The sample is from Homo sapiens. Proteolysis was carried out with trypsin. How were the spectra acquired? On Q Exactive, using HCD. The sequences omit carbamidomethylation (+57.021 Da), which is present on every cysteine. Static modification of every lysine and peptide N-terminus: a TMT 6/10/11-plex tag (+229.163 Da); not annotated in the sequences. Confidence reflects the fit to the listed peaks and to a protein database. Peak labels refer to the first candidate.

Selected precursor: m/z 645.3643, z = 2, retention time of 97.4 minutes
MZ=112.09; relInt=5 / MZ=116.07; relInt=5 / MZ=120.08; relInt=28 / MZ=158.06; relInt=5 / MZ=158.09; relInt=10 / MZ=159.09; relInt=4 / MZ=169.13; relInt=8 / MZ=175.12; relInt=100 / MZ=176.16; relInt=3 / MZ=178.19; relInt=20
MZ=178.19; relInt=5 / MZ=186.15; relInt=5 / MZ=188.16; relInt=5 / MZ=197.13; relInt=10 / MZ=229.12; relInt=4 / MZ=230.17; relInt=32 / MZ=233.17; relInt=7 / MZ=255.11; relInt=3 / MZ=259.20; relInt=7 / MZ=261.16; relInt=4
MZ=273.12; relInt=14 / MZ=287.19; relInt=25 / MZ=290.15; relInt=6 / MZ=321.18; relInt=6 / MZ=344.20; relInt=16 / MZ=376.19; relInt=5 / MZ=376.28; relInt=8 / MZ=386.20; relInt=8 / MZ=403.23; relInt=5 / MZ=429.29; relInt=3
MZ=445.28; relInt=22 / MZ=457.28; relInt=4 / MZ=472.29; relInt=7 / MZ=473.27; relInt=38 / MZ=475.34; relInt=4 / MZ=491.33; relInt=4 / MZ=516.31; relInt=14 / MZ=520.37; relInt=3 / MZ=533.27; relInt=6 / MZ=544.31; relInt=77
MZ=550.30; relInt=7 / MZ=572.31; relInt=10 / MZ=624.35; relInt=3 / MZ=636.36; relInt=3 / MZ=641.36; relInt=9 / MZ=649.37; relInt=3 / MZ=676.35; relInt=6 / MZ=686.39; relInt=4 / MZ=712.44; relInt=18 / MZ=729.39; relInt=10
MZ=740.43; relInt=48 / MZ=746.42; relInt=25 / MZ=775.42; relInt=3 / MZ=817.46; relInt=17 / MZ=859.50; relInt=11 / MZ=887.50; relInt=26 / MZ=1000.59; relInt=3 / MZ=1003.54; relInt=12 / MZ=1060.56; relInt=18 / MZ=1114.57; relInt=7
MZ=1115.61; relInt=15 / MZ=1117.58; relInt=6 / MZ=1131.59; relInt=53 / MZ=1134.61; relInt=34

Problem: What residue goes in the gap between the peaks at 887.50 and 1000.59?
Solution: The residue mass of leucine or isoleucine (L/I) is 113.08, which matches the gap of 113.09.

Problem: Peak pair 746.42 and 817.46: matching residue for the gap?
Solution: The spacing comes out at 71.04. That corresponds to alanine (A), residue mass 71.04.

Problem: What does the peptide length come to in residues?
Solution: Residues: 9.

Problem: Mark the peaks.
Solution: immonium R-NH3 = 112.09; immonium F = 120.08; y(1)-NH3 = 158.09; immonium W = 159.09; int. PV-CO = 169.13; y(1) = 175.12; int. PV = 197.13; int. LD = 229.12; tag ion = 230.17; int. FL-CO = 233.17; a(1) = 259.20; int. FL = 261.16; y(2)-NH3 = 273.12; b(1) = 287.19; y(2) = 290.15; int. PVF = 344.20; int. FLD = 376.19; y(3)-NH3 = 386.20; y(3) = 403.23; a(2) = 445.28; int. PVFL = 457.28; b(2) = 473.27; a(3) = 516.31; y(4)-NH3 = 533.27; b(3) = 544.31; y(4) = 550.30; int. PVFLD = 572.31; precursor-H2O^2 = 636.36; b(4) = 641.36; y(5) = 649.37; a(5) = 712.44; y(6)-NH3 = 729.39; b(5) = 740.43; y(6) = 746.42; y(7) = 817.46; a(6) = 859.50; b(6) = 887.50; b(7) = 1000.59; y(8) = 1003.54; b(8) = 1115.61

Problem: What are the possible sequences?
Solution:
  GWAPVFLDR 99%

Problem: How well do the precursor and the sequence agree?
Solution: Using the theoretical m/z of 645.3638, one obtains an error of +0.7 ppm.